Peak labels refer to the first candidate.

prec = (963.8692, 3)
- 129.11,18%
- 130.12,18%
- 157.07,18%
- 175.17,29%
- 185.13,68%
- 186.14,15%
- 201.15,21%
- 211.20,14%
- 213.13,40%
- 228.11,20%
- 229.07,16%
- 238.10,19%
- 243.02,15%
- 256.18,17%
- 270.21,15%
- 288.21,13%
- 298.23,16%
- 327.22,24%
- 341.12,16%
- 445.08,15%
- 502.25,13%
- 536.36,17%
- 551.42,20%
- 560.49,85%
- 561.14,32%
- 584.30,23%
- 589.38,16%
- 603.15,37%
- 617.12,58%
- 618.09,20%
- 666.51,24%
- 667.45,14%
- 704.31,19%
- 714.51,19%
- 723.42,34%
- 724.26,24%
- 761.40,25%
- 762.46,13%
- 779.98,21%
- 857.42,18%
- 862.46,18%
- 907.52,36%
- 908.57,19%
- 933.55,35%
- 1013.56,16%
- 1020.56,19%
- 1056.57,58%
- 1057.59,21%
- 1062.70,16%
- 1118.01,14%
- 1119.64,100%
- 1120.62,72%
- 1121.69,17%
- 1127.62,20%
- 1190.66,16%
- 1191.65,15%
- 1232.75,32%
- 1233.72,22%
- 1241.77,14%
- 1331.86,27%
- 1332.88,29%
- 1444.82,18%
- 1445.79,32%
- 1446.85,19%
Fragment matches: 502.25 y4, 589.38 y5, 704.31 y6, 761.40 y7, 862.46 y8, 933.55 y9, 1190.66 y12, 1445.79 y15, 779.98 y16++, 1056.57 y21++, 213.13 b2, 270.21 b3, 584.30 b6, 1232.75 b12, 617.12 b12++, 1331.86 b13, 1444.82 b14, 129.11 y1-H2O, 185.13 a2, 560.49 b11++ or y11++, 666.51 b13++ or y14-NH3++, 723.42 y15++ or b14++, 1119.64 b11 or y11, 762.46 y7 13C, 1191.65 y12 13C, 1233.72 b12 13C, 1446.85 y15 13C
Likeliest peptide: VLGSARPPILDLVLPSAAGEATGDSELLK [98%]
Modifications: none
Error: -0.0 ppm
Share of listed intensity explained: 52%
Cleavages seen: 14 of 28
Protein: Polyketide synthase (pks, Q3L885)
Position in protein: 3528-3556
Protein's organism: Mycolicibacterium smegmatis
Residues the ladder does not order: V1-L2, S4-R6, I9-L12, P15-A17, A18-E20, E26-K29

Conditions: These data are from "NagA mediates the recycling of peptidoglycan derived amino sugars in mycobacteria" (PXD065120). The analysed material came from Mycolicibacterium smegmatis. Sample details: material: whole cells; medium: Middlebrook 7H9; time: mid-exponential phase (OD600 0.8); genotype: nagA deletion mutant. The digesting enzyme was trypsin. The spectra were recorded on Orbitrap Fusion. Expect fragment mass errors of up to 0.5 m/z.